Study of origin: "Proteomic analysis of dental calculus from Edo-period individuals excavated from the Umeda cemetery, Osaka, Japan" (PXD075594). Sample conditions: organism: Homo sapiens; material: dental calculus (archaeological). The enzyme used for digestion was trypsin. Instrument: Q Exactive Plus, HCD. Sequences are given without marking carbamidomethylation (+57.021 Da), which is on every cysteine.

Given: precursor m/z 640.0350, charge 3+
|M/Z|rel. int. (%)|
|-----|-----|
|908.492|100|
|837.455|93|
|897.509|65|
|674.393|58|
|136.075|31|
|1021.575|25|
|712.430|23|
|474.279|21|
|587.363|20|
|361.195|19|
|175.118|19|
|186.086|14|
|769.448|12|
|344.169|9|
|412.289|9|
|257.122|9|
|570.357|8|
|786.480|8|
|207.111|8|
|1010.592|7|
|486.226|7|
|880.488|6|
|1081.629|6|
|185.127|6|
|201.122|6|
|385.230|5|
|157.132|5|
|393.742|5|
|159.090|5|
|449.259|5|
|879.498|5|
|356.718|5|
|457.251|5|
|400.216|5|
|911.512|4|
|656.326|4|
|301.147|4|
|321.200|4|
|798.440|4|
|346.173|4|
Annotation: 175.118 = y(1)+, 361.195 = y(2)+, 474.279 = y(3)+, 587.363 = y(4)+, 674.393 = y(5)+, 837.455 = y(6)+, 908.492 = y(7)+, 1021.575 = y(8)+, 412.289 = b(4)+, 570.357 = b(6)+, 321.200 = b(7)++, 712.430 = b(8)+, 356.718 = b(8)++, 769.448 = b(9)+, 385.230 = b(9)++, 897.509 = b(10)+, 449.259 = b(10)++, 1010.592 = b(11)+, 1081.629 = b(12)+, 344.169 = y(2)-NH3+, 457.251 = y(3)-NH3+, 879.498 = b(10)-H2O+, 880.488 = b(10)-NH3+, 157.132 = int. IA-CO, 185.127 = int. IA, 186.086 = int. GQ, 201.122 = int. VT, 257.122 = int. AGQ, 301.147 = int. TGAA, 136.075 = imm(Y), 159.090 = imm(W)
First choice: KIAVTGAAGQIAYSLLWR
P(correct): 0.99
Modifications: none
Bond coverage: 13 of 17
Order not fixed by the main ion series: K1-V4, T5-G6